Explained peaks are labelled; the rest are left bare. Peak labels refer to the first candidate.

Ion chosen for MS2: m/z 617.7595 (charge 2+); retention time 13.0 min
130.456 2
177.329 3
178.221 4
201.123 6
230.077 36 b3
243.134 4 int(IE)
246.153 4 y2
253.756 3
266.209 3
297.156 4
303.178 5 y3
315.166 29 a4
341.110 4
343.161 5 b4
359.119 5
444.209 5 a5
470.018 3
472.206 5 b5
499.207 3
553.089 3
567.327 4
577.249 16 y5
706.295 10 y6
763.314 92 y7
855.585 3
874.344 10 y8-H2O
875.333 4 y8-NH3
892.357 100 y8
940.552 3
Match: GGDIEGENC(cam)GAR 0.99
Mods: carbamidomethylation on C9
Elemental formula: C46H75N17O21S
Mass error: +0.0 ppm
Share of listed intensity explained: 86%
Observed mass: 1233.504 Da

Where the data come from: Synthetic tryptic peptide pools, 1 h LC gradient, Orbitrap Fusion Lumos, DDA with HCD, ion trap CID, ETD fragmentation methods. Recorded for this sample: run type: standard; material: synthetic tryptic peptide pool. Precursors were fragmented using HCD. Material: synthetic peptides.